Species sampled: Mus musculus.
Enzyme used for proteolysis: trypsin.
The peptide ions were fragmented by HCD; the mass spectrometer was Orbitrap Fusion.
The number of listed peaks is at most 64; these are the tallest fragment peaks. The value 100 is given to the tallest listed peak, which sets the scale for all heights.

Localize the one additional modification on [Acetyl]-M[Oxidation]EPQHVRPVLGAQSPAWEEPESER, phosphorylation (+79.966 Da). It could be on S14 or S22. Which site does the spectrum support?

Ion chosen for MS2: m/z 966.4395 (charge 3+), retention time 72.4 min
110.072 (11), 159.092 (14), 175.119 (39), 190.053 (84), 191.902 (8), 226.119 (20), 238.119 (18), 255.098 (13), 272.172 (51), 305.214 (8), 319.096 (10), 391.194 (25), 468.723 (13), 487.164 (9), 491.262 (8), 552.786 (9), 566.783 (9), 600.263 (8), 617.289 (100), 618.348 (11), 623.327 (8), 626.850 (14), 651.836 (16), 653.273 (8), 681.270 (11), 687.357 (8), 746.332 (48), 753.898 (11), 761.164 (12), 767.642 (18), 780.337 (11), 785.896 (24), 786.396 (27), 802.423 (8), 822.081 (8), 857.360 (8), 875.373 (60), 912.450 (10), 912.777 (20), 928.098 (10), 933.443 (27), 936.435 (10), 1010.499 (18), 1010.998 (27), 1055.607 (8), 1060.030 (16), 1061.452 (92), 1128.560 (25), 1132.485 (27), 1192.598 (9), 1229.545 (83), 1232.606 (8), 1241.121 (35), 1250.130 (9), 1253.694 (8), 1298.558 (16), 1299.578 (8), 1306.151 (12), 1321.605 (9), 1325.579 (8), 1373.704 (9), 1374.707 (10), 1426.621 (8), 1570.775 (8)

Modification site S14, peptide [Acetyl]-M[Oxidation]EPQHVRPVLGAQS[Phospho]PAWEEPESER. The signal assigned to y5 at 617.289, y8 at 1061.452 and y10 at 1229.545 is compatible with S14 and not with S22.

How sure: 0.99
Marked peaks:
* 110.072 = immonium H
* 159.092 = immonium W
* 175.119 = y1
* 190.053 = b1
* 226.119 = PQ internal
* 255.098 = b2-CH4SO
* 319.096 = b2
* 391.194 = y3
* 468.723 = b7^2
* 566.783 = b9^2
* 600.263 = y5-NH3
* 617.289 = y5
* 618.348 = PQHVR internal
* 623.327 = b10^2
* 651.836 = b11^2
* 653.273 = a5
* 681.270 = b5
* 687.357 = b12^2
* 746.332 = y6
* 780.337 = b6
* 785.896 = b14-H3PO4^2
* 786.396 = b14-H3PO4^2+i
* 857.360 = y7-H2O
* 875.373 = y7
* 936.435 = b7
* 1010.499 = y18-H3PO4^2
* 1010.998 = y18-H3PO4^2+i
* 1060.030 = y19-H3PO4^2
* 1061.452 = y8
* 1128.560 = y20-H3PO4^2
* 1132.485 = y9
* 1192.598 = y21-H3PO4^2
* 1229.545 = y10
* 1241.121 = y22-H3PO4^2
* 1298.558 = y11-H3PO4
* 1373.704 = b12
* 1374.707 = b12+i
* 1426.621 = y12-H3PO4
* 1570.775 = b14-H3PO4